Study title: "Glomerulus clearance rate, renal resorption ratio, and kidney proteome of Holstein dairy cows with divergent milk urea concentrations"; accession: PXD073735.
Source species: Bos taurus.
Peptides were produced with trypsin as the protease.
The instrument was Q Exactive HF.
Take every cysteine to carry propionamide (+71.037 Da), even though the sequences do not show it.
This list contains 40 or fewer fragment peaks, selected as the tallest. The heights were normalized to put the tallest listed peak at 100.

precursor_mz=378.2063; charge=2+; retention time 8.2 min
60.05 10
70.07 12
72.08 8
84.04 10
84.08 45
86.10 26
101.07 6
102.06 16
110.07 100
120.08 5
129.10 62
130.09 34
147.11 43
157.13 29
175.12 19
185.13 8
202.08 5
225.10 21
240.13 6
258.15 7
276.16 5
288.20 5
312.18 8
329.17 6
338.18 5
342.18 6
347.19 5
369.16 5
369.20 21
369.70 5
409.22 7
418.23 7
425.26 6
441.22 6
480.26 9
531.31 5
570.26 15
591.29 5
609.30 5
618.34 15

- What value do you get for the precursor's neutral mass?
  Result 754.398 Da; calc: (m/z − 1.00728) × 2.

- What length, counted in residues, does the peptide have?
  7 residues long.

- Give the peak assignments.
  y1 +K 147.11, y2 +E 276.16, y3 +A 347.19, y4 +A 418.23, y5 +I 531.31, y6 +S 618.34, b2 +HS 225.10, b3 +I 338.18, b4 +A 409.22, b5 +A 480.26, b6 +E 609.30, y1-H2O 129.10, y1-NH3 130.09, y2-H2O 258.15, b6-H2O 591.29, prec-H2O(2+) 369.20, prec-NH3(2+) 369.70, int. IA-CO 157.13, int. IA 185.13, imm S 60.05, imm E-H2O 84.04, imm K-NH3 84.08, imm L/I 86.10, imm E 102.06, imm H 110.07

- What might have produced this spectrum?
  HSIAAEK - 0.99

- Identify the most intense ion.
  m/z 110.07 is identified as imm H, representing the immonium ion of histidine.

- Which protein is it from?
  Leucine-rich PPR motif-containing protein, mitochondrial (LRPPRC, A0AAA9SR44), residues 59 to 65.

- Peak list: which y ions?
  y1, y2, y3, y4, y5 and y6.